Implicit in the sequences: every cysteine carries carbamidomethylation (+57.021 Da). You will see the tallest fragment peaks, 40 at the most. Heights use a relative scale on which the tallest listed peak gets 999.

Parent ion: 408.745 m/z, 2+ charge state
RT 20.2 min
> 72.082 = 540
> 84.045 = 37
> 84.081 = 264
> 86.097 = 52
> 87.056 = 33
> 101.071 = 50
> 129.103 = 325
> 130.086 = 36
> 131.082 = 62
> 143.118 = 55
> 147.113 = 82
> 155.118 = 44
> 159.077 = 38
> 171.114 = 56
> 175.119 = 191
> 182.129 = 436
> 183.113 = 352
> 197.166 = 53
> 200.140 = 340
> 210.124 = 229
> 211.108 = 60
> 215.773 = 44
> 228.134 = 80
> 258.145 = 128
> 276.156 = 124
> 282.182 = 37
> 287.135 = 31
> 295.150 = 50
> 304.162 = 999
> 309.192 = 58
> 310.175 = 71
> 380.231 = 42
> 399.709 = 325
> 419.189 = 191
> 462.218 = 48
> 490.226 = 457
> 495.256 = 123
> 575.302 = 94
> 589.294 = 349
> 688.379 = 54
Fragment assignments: 129.103 -> y1-H2O, 84.081 -> Imm-K-NH3, 258.145 -> y2-H2O, 276.156 -> y2, 575.302 -> y5, 147.113 -> y1, 688.379 -> y6, 86.097 -> Imm-L/I, 462.218 -> y4, 84.045 -> Imm-E-H2O, 130.086 -> y1-NH3
Matches: {"KLIADEK": "strong"}
Elemental formula: C36H65N9O12; Share of listed intensity explained: 19%; Backbone bonds with an ion: 5 of 6; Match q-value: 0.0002; From protein: Uncharacterized protein (Esi_0082_0080, D8LTE0); Residues: 65-71; Species: Ectocarpus siliculosus; Order not shown by the fragments: A4-D5

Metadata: Origin (species): Ectocarpus siliculosus. Experimental condition: strain: Ec32; material: histones from isolated nuclei; extract: acid-extracted histones, SDS-PAGE gel band, protease digest. Proteins were subjected to digestion with trypsin. Data were collected with HCD fragmentation on Q Exactive HF-X.